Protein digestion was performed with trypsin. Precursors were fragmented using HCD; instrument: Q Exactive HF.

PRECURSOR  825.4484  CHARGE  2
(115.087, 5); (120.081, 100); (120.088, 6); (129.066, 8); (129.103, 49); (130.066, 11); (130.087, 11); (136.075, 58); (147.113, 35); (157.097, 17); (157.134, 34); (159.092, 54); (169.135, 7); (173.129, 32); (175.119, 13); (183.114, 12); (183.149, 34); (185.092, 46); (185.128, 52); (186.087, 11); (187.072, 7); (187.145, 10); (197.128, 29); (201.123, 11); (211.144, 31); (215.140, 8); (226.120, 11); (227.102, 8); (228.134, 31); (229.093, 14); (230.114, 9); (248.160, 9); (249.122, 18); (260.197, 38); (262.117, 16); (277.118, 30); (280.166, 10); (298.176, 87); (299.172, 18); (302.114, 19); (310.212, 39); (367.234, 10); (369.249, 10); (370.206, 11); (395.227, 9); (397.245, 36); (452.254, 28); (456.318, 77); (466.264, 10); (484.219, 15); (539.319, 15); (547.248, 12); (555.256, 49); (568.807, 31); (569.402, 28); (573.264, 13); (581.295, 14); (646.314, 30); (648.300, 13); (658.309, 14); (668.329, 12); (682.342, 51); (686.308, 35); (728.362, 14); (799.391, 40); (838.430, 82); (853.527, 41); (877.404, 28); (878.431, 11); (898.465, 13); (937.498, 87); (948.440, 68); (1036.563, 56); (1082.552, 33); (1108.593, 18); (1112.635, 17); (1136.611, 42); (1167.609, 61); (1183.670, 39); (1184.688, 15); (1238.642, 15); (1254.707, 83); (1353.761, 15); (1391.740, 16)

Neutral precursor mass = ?
Multiplying (m/z − 1.00728) by 2 gives a neutral mass of 1648.882 Da.

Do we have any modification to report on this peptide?
None to report.

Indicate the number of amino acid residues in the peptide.
Residue count: 16.

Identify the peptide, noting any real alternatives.
ALLNAMVVGVTEGFTK
Confidence: 0.99
Lower-ranked matches: -

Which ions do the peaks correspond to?
120.08 is Imm-F, 937.50 is y9, 838.43 is y8, 1167.61 is y11, 1036.56 is y10, 185.13 is b2, 682.34 is y6, 129.10 is y1-H2O, 147.11 is y1, 157.13 is a2, 452.25 is y4, 299.17 is int LNA, 1238.64 is y12, 581.30 is y5, 668.33 is y13-NH3 2+, 130.09 is y1-NH3, 466.26 is b5-NH3, 248.16 is y2, 395.23 is y3

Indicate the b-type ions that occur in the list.
b2.

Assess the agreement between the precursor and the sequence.
Calculated m/z: 825.4502; error: -2.2 ppm.

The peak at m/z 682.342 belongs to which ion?
The annotation at m/z 682.342 is y6, which stands for the last 6 residues (TEGFTK), charge 1+.